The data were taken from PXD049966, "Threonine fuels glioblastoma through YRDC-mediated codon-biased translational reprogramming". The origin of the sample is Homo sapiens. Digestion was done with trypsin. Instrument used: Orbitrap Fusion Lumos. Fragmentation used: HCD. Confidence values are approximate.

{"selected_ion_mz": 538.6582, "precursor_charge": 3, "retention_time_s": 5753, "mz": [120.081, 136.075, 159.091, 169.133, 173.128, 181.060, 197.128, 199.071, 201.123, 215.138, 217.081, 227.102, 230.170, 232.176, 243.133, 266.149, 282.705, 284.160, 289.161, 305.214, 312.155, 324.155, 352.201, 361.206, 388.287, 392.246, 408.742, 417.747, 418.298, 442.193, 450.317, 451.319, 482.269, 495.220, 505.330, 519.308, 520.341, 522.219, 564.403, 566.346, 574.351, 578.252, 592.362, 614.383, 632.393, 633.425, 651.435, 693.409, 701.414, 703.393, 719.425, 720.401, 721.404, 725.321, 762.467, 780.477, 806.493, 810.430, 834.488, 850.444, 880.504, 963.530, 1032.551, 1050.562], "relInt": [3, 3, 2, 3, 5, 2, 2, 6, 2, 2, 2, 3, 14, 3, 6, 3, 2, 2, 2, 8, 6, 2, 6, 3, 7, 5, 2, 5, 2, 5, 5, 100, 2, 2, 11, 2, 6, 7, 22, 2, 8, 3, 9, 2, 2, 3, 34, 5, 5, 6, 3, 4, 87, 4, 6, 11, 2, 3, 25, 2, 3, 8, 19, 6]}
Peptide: (+304.21)-SLSELESLK(+304.21) (firm, 99%)
Molecular formula: C59[13C]14H126N12[15N]4O23 | Theoretical neutral mass: 1612.9533 Da | Mass error: -0.3 ppm | Explained intensity: 75% | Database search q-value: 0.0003
Fragment matches: 451.32 = y1 | 721.40 = b4 | 651.44 = y3 | 834.49 = b5 | 564.40 = y2 | 1032.55 = b7-H2O | 505.33 = b2 | 780.48 = y4 | 592.36 = b3 | 963.53 = b6 | 574.35 = b3-H2O | 305.21 = cleaved tag | 762.47 = y4-H2O | 243.13 = internal EL | 199.07 = internal SE-H2O | 703.39 = b4-H2O | 1050.56 = b7 | 173.13 = internal LS-CO | 693.41 = a4 | 392.25 = b1 | 633.43 = y3-H2O | 217.08 = internal SE | 215.14 = internal EL-CO | 201.12 = internal LS | 806.49 = a5 | 282.71 = y2²⁺